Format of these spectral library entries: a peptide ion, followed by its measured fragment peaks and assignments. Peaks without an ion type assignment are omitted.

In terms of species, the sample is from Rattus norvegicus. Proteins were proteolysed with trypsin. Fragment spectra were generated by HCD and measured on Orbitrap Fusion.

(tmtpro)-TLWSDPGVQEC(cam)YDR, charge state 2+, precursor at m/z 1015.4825
158.092	2	y1-NH3+
175.119	20	y1+
254.150	2	int(PGV)
305.214	10	cleaved tag
378.267	3	a1+
382.209	2	int(PGVQ)
406.262	20	b1+
453.210	2	y3+
491.350	3	a2+
501.335	3	b2-H2O+
511.252	3	int(PGVQE)
519.346	11	b2+
613.239	9	y4+
677.429	4	a3+
705.425	6	b3+
742.280	3	y5+
792.457	2	b4+
853.312	2	y6-NH3+
907.483	25	b5+
1026.432	2	y8+
1105.470	3	y9-H2O+
1106.455	7	y9-NH3+
1123.482	100	y9+
1325.543	4	y11+
1511.626	2	y12+
1624.705	2	y13+
Probability: 99%

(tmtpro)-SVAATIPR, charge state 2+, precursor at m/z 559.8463
158.092	17	y1-NH3+
175.119	62	y1+
255.145	100	y2-NH3+
272.172	87	y2+
286.176	29	int(ATI)
305.215	26	cleaved tag
385.256	15	y3+
392.247	32	b1+
486.304	9	y4+
491.315	26	b2+
557.341	10	y5+
562.352	33	b3+
628.378	14	y6+
633.389	54	b4+
716.427	39	b5-H2O+
727.447	9	y7+
734.437	60	b5+
829.512	10	b6-H2O+
Probability: 99%

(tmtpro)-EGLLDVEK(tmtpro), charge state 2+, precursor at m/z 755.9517
305.214	38	cleaved tag
399.223	4	int(GLLD)
406.262	15	a1+
434.257	52	b1+
451.320	67	y1+
491.278	35	b2+
562.351	5	y2-H2O+
576.367	26	a3+
580.362	41	y2+
604.362	58	b3+
661.422	3	y3-H2O+
679.430	64	y3+
689.451	8	a4+
717.446	38	b4+
746.946	7	precursor-H2O++
777.427	4	y4-NH3+
794.457	37	y4+
832.473	100	b5+
903.546	5	a6+
907.541	19	y5+
931.541	24	b6+
1020.626	4	y6+
1060.584	30	b7+
1077.646	20	y7+
Probability: 99%

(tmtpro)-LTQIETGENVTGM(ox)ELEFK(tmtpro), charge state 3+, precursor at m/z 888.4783
120.081	8	imm F
141.066	15	int(TG-H2O)
159.076	13	int(TG)
187.071	15	int(GE)
230.114	14	int(TQ)
243.134	11	int(IE)
270.109	11	int(ETG-H2O)
288.119	13	int(ETG)
301.114	13	int(GEN)
305.215	66	cleaved tag
390.304	28	a1+
402.162	19	int(TGEN)
418.299	98	b1+
451.320	95	y1+
519.347	35	b2+
598.388	73	y2+
629.394	12	b3-H2O+
647.405	100	b3+
709.419	14	y3-H2O+
727.431	99	y3+
732.493	10	a4+
760.489	67	b4+
840.514	19	y4+
951.546	18	y5-H2O+
969.557	11	y5+
990.579	31	b6+
1047.600	15	b7+
1109.617	24	y7-CH4SO+
1176.644	25	b8+
1210.662	26	y8-CH4SO+
1290.684	23	b9+
Probability: 99%

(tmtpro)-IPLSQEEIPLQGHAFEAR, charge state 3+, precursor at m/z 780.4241
158.092	3	y1-NH3+
175.119	7	y1+
183.149	10	int(PL-CO)
198.087	3	int(SQ-H2O)
211.144	9	int(PL)
216.098	10	int(SQ)
241.082	10	int(EE-H2O)
246.156	21	y2+
258.108	7	int(QE)
259.092	6	int(EE)
305.214	16	cleaved tag
339.203	4	int(PLQ)
345.140	6	int(SQE)
390.303	15	a1+
418.298	100	b1+
426.235	4	int(PLSQ)
449.220	3	y8-H2O++
449.712	6	y8-NH3++
474.182	3	int(SQEE)
515.351	3	b2+
522.267	4	y4+
533.283	4	int(PLQGH)
555.278	6	int(PLSQE)
563.293	11	y10++
593.304	10	y5+
600.440	4	a3+
604.320	4	int(PLQGHA)
628.435	35	b3+
684.319	7	int(PLSQEE)
697.457	7	b4-H2O+
715.467	13	b4+
730.363	8	y6+
787.384	18	y7+
825.511	3	b5-H2O+
843.526	7	b5+
915.443	13	y8+
972.568	4	b6+
1028.527	5	y9+
1101.609	13	b7+
1108.553	6	y10-NH3+
1125.580	58	y10+
1238.665	3	y11+
Probability: 99%

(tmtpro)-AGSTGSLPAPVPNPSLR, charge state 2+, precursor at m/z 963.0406
175.119	26	y1+
212.103	11	int(PN)
305.215	48	cleaved tag
348.257	24	a1+
376.252	45	b1+
433.273	17	b2+
455.261	25	y4-NH3+
472.288	28	y4+
520.305	14	b3+
569.304	10	y5-NH3+
621.352	15	b4+
666.357	22	y6-NH3+
683.383	52	y6+
737.411	14	a6+
747.396	14	b6-H2O+
765.406	49	b6+
850.495	21	a7+
860.480	14	b7-H2O+
878.490	51	b7+
954.036	7	precursor-H2O++
954.534	12	precursor-NH3++
1046.578	20	b9+
1047.594	100	y10+
1160.677	10	y11+
1242.697	11	b11+
1247.710	10	y12+
1304.732	15	y13+
1405.778	10	y14+
1492.808	7	y15+
1549.834	19	y16+
Probability: 99%